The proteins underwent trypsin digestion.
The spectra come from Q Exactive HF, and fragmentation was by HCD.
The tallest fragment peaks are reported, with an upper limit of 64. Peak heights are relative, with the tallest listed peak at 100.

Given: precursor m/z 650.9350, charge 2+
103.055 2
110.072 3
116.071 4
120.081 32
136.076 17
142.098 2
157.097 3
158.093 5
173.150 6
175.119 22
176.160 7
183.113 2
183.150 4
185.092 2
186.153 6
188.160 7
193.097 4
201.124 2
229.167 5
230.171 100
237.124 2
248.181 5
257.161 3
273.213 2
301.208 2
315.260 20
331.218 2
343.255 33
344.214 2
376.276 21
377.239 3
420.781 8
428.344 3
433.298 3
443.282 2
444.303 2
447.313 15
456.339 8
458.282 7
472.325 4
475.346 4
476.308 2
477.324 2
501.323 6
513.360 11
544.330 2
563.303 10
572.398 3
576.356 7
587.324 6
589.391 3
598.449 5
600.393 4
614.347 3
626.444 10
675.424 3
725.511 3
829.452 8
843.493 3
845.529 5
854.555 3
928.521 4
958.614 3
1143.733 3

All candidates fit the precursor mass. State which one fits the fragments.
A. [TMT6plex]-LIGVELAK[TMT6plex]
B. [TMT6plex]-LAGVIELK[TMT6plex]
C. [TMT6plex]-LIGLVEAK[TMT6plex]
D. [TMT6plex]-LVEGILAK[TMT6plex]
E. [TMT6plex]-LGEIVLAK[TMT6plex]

C, i.e. [TMT6plex]-LIGLVEAK[TMT6plex].

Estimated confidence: high
Peak assignments: 376.276 [y(1)] | 447.313 [y(2)] | 576.356 [y(3)] | 675.424 [y(4)] | 845.529 [y(6)] | 958.614 [y(7)] | 343.255 [b(1)] | 456.339 [b(2)] | 513.360 [b(3)] | 626.444 [b(4)] | 725.511 [b(5)] | 854.555 [b(6)] | 315.260 [a(1)] | 428.344 [a(2)] | 598.449 [a(4)] | 230.171 [whole tag]